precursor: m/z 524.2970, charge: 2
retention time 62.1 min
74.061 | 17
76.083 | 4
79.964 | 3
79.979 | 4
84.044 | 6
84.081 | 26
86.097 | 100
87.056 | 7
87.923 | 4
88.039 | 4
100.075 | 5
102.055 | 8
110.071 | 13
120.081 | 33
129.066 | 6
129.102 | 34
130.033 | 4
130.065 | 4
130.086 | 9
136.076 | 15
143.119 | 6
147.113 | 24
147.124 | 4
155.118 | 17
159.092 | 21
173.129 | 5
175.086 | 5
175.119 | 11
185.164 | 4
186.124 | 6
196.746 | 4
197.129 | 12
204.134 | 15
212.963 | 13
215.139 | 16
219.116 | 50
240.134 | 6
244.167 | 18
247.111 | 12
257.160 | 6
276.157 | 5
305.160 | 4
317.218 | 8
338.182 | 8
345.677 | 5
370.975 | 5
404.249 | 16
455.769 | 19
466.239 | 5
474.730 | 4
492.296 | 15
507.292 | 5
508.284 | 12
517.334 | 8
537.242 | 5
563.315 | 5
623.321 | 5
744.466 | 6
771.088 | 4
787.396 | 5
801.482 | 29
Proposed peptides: {"M[+15.9949]VGNLLSLGK": "99%"}
Chemical formula: C45H82N12O14S
Bonds covered: 7 of 9
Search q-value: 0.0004
Organism: Bos taurus
Measured neutral mass: 1046.579 Da
Residues whose order the peaks leave open: M1-V2, N4-L5
Explained peaks: 84.081 -> K-17 immonium, 86.097 -> L/I immonium, 87.056 -> N immonium, 129.102 -> y1-18, 130.086 -> y1-17, 147.113 -> y1, 186.124 -> y2-18, 204.134 -> y2, 219.116 -> a2, 240.134 -> b3-64, 247.111 -> b2, 317.218 -> y3, 404.249 -> y4, 492.296 -> p-64^2, 517.334 -> y5, 744.466 -> y7, 801.482 -> y8

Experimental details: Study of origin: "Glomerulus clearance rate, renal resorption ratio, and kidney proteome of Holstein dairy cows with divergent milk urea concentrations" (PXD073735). Sampled organism(s): Bos taurus. Sample details: strain: German Holstein; material: kidney cortex and medulla; medium: total mixed ration, 15% crude protein. Proteins were cut into peptides with trypsin. The instrument was Q Exactive HF.